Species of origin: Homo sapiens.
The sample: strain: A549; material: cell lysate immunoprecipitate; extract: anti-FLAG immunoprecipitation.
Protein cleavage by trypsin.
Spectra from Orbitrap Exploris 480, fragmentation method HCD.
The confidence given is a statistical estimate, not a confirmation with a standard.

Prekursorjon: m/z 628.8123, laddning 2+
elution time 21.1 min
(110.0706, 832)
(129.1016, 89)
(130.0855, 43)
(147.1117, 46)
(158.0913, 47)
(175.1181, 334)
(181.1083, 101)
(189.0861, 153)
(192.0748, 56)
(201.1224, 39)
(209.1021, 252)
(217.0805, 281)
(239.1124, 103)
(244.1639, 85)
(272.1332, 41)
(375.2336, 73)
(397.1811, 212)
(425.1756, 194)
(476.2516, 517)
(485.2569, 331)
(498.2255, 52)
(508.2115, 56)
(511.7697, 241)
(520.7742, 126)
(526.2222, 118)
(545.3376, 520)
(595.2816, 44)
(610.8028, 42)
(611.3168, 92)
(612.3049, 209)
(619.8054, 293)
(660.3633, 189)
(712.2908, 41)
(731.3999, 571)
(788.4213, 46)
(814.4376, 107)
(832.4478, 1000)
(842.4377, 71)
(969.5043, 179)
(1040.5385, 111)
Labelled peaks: 832.4478 = y8 | 110.0706 = immonium H | 731.3999 = y7 | 545.3376 = y5 | 476.2516 = y9-H2O++ | 175.1181 = y1 | 485.2569 = y9++ | 619.8054 = p-H2O++ | 217.0805 = b2 | 209.1021 = int. AH | 511.7697 = y10-H2O++ | 397.1811 = a4 | 425.1756 = b4 | 660.3633 = y6 | 969.5043 = y9 | 189.0861 = a2 | 520.7742 = y10++ | 526.2222 = b5 | 1040.5385 = y10 | 814.4376 = y8-H2O | 239.1124 = int. HT | 181.1083 = int. AH-CO | 375.2336 = y3 | 508.2115 = b5-H2O | 498.2255 = a5 | 158.0913 = y1-NH3 | 712.2908 = b7 | 201.1224 = int. IS
Assignment: SEAHTADGISIR
Probability correct: 0.99
PTMs: none
Calculated mass: 1255.6157 Da
Precursor error: -4.5 ppm
Backbone bonds with an ion: 8 of 11
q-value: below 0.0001
From protein: DNA ligase 3 (LIG3, P49916)
Residues: 792-803
Species: Homo sapiens
Measured neutral mass: 1255.610 Da
Order not shown by the fragments: S1-E2, G8-I9, S10-I11